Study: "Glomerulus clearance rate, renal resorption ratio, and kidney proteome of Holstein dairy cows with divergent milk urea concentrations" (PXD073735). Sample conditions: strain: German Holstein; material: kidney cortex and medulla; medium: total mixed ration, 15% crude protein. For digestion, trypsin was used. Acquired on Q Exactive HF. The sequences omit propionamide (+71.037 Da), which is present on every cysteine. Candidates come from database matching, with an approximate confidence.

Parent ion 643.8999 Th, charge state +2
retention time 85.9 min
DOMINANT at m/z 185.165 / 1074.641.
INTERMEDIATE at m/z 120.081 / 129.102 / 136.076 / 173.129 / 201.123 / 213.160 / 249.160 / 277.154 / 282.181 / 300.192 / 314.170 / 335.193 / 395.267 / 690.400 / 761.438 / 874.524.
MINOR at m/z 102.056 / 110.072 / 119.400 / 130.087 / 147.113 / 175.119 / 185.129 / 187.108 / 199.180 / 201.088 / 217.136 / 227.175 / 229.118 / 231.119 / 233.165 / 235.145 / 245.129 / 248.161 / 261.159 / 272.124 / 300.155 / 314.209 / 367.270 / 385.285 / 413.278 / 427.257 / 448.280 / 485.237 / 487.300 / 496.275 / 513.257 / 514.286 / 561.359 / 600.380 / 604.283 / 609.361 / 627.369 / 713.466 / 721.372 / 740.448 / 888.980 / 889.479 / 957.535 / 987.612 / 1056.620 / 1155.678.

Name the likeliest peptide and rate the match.
LVSIIAELLSTK (secure, 99%)

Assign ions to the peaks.
y1 (147.11) | y2 (248.16) | y3 (335.19) | y4 (448.28) | y5 (561.36) | y6 (690.40) | y7 (761.44) | y8 (874.52) | y9 (987.61) | y10 (1074.64) | b2 (213.16) | b3 (300.19) | b4 (413.28) | y1-H2O (129.10) | y1-NH3 (130.09) | y10-H2O (1056.62) | b3-H2O (282.18) | b4-H2O (395.27) | a2 (185.17) | int SI-CO (173.13) | int IA (185.13) | int VS (187.11) | int II-CO (199.18) | int AE (201.09) | int SI (201.12) | int II (227.18) | int IAE (314.17) | int SII (314.21) | int IIAE (427.26) | E immonium (102.06)

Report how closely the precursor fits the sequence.
The error is -0.4 ppm, given a calculated m/z of 643.9001.

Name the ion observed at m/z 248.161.
m/z 248.161 represents y2, namely the last 2 residues (TK), charge 1+.

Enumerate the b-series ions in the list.
b2, b3 and b4.

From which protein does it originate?
Unconventional myosin-Id (MYO1D, Q17R14), residues 296 to 307.